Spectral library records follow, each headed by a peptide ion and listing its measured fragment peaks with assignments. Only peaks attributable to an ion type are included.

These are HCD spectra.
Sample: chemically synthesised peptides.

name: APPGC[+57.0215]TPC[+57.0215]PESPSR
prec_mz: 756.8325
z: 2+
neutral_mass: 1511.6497
mzs: [1344.567,929.414,141.102,721.314,169.097,446.235,1247.515,672.332,1030.461,672.789,315.112,359.203,1190.495,832.365,175.119,1327.548,258.089,912.390,416.159,342.177,252.134,513.213,155.082,412.167,465.209,195.113,1326.559,484.189,429.207,712.306,323.172]
intensities: [100,71,63,57,28,23,22,21,17,16,11,9,7,6,6,6,6,6,5,5,5,5,5,5,4,3,3,3,3,3,2]
ion: ["y12","y8","a2","y13++","b2","y4","y11","y6","y9","y12++","int PGC[+57.0215]","y3","y10","y7","y1","y12-NH3","int PC[+57.0215]","y8-NH3","int PGC[+57.0215]T","y3-NH3","int PPG","int PPGC[+57.0215]T","int PG","int PPGC[+57.0215]","y8++","int PP","y12-H2O","int PC[+57.0215]PE","y4-NH3","y13-H2O++","b4"]
P(correct): 99%

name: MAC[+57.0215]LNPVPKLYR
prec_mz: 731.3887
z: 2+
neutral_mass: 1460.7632
mzs: [872.536,363.116,986.579,676.415,630.350,722.877,590.242,1099.663,388.165,133.043,476.199,969.549,665.870,493.792,722.379,175.119,786.363,274.122,338.182,621.836,1259.694,775.486,448.203,203.085,335.120,550.334,246.126,769.332,451.265,573.216,175.091,232.074,459.201,562.245,436.770,345.158,1287.663,657.360,1124.588,855.509,687.291,485.279]
intensities: [100,45,41,36,29,18,17,13,12,10,10,9,9,8,6,5,5,5,5,5,5,5,4,4,4,4,4,3,3,3,3,3,3,3,2,2,2,2,2,2,2,1]
ion: ["y7","b3","y8","y5","y10++","p-NH3++","b5","y9","int C[+57.0215]LN","immonium C(cam)","b4","y8-NH3","y11++","y8++","p-H2O++","y1","b7","int C[+57.0215]L","y2","y10-NH3++","y10","y6","a4","b2","a3","y9++","int C[+57.0215]L-CO","b7-NH3","y3","b5-NH3","a2","int AC[+57.0215]","int AC[+57.0215]LN","a5","y7++","int AC[+57.0215]L","b11","y11-NH3++","b10","y7-NH3","b6","y8-NH3++"]
P(correct): 99%

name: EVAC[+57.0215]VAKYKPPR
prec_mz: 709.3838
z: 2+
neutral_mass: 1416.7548
mzs: [700.879,700.386,369.223,595.329,859.513,660.383,559.809,788.479,1049.536,497.320,921.452,644.861,958.596,1118.627,1189.660,201.123,460.185,175.118,229.118,559.255,331.143,272.172,1031.523,630.298,430.262]
intensities: [100,89,53,42,37,23,21,20,18,14,13,11,10,10,9,9,9,7,7,6,6,6,5,4,4]
ion: ["p-NH3++","p-H2O++","y3","y10++","y7","y5","y9++","y6","b9","y4","b8","y11++","y8","y9","y10","a2","b4","y1","b2","b5","int VAC[+57.0215]","y2","b9-H2O","b6","y7++"]
P(correct): 99%

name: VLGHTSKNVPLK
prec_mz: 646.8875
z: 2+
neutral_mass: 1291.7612
mzs: [357.249,129.102,147.113,185.165,110.071,886.533,183.149,195.088,503.297,130.086,512.301,260.198,167.093,785.487,379.246,837.454,211.143,540.812,819.445,936.523,213.158,296.135,597.354,1080.623,508.287,407.241,531.806,570.361,239.113,456.316,308.170,723.411,339.238,429.246,637.882,698.457,588.344,577.307]
intensities: [100,58,47,46,43,35,33,33,27,25,24,24,22,21,19,19,18,17,16,15,14,14,14,13,13,12,12,10,9,8,8,7,7,7,6,6,6,6]
ion: ["y3","y1-H2O","y1","a2","immonium H","y8","int PL-CO","int GH","y9-H2O++","y1-NH3","y9++","y2","int GH-CO","y7","a4","b8","int PL","y10++","b8-H2O","b9","b2","int GHT","y11++","y10","b5","b4","y10-H2O++","y5","int HT","y4","int LGH","b7","y3-H2O","int SKNV","p-H2O++","y6","y11-H2O++","b6-H2O"]
P(correct): 99%